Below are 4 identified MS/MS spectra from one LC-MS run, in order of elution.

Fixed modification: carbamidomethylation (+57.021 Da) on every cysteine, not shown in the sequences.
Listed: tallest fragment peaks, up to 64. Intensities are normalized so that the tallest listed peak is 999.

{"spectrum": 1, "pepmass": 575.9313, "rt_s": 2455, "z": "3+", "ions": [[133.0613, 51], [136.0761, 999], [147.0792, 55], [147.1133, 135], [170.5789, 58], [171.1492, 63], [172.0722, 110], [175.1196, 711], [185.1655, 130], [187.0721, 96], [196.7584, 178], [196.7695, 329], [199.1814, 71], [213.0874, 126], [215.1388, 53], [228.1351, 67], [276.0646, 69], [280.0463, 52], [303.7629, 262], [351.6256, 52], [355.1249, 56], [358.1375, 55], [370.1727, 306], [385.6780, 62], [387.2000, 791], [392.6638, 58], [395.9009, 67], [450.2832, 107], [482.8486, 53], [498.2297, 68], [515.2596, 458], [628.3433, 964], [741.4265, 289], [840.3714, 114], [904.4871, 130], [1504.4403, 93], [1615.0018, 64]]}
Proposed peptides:
- NGGETSEM[+15.9949]YLIQPDR (confidence 99%)
Peak labels: imm Y at 136.08, y5 at 628.34, y3 at 387.20, y1 at 175.12, y4 at 515.26, y3-NH3 at 370.17, y6 at 741.43, y7 at 904.49, PD internal at 213.09, b2 at 172.07, GE internal at 187.07, y4-NH3 at 498.23, b4 at 358.14

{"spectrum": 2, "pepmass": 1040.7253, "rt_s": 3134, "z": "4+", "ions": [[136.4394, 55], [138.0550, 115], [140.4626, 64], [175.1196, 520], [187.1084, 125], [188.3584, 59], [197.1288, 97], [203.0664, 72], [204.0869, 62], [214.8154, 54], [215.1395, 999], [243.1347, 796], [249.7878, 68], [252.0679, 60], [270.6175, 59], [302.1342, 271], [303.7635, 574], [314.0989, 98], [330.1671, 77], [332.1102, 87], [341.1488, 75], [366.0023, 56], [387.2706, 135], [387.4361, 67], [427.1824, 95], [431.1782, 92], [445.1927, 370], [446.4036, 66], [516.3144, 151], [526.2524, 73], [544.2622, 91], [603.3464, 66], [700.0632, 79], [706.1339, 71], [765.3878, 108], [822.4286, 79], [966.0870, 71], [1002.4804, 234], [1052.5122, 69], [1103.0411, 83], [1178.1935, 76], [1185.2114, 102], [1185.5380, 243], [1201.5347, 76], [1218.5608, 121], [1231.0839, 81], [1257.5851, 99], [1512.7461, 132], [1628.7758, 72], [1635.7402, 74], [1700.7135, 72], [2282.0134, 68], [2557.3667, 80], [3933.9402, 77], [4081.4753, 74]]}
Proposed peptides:
- LESDVSAQM[+15.9949]EYCRNPCTVSCNIPVVSGRECEEVIR (confidence 90%)
Peak labels: a2 at 215.14, b2 at 243.13, y1 at 175.12, b4 at 445.19, SDV internal at 302.13, y17++ at 1002.48, y4 at 516.31, y3 at 387.27, y13-NH3 at 1512.75, VS internal at 187.11, y13++ at 765.39, ESD-H2O internal at 314.10, PV internal at 197.13, b4-H2O at 427.18, ESDV internal at 431.18, b5 at 544.26, ESD internal at 332.11, y21++ at 1231.08, b3 at 330.17, b5-H2O at 526.25, SD internal at 203.07

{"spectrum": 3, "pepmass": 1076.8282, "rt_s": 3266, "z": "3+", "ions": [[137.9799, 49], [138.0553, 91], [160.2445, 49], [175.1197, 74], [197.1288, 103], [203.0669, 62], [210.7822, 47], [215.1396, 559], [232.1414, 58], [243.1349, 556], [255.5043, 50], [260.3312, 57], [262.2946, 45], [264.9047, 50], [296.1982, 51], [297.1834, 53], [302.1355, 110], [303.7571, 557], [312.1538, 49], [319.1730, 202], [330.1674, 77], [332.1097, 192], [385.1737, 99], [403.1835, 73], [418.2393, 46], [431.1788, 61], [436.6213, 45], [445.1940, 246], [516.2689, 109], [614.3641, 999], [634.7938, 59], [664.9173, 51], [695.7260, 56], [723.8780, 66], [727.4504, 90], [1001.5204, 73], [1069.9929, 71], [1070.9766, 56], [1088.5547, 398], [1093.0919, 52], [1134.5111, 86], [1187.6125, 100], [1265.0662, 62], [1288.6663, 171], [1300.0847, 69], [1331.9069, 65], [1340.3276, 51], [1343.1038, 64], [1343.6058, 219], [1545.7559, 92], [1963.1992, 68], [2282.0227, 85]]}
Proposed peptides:
- LESDVSAQMEYCRNPCTVSCNIPVVSGR (confidence 99%)
Peak labels: y6 at 614.36, a2 at 215.14, b2 at 243.13, y10 at 1088.55, b4 at 445.19, y3 at 319.17, ESD internal at 332.11, y12 at 1288.67, SDV internal at 302.14, PV internal at 197.13, y11 at 1187.61, y14 at 1545.76, y7 at 727.45, y19++ at 1134.51, b3 at 330.17, y1 at 175.12, y9 at 1001.52, y18++ at 1069.99, y23++ at 1343.10, SD internal at 203.07, ESDV internal at 431.18, y2 at 232.14, PVV internal at 296.20, b3-H2O at 312.15, y4 at 418.24

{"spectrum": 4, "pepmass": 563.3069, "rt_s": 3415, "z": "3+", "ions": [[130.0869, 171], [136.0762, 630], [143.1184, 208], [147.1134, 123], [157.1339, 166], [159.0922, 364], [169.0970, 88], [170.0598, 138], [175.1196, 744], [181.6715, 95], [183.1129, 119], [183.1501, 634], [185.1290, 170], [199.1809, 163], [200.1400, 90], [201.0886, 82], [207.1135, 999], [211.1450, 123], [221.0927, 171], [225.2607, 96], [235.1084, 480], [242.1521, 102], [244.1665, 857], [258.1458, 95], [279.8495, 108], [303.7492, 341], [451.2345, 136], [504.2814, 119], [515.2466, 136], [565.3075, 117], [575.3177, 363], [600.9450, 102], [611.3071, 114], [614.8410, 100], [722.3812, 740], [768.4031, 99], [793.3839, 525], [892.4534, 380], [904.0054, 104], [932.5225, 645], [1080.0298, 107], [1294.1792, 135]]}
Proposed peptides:
- LAESNIQPIFAVTER (confidence 99%)
Peak labels: y1 at 175.12, y6 at 722.38, y8 at 932.52, y5 at 575.32, b2 at 185.13, a2 at 157.13, b5 at 515.25, y4 at 504.28, b6-NH3 at 611.31

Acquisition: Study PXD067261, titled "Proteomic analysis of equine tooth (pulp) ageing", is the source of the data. Sample origin: Equus caballus. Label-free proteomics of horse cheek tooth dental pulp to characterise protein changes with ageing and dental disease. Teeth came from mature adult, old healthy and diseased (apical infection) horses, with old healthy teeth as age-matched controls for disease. Experimental condition: material: dental pulp of cheek tooth; extract: guanidine hydrochloride extract. Enzyme used for proteolysis: trypsin. Spectrometer: Q Exactive HF.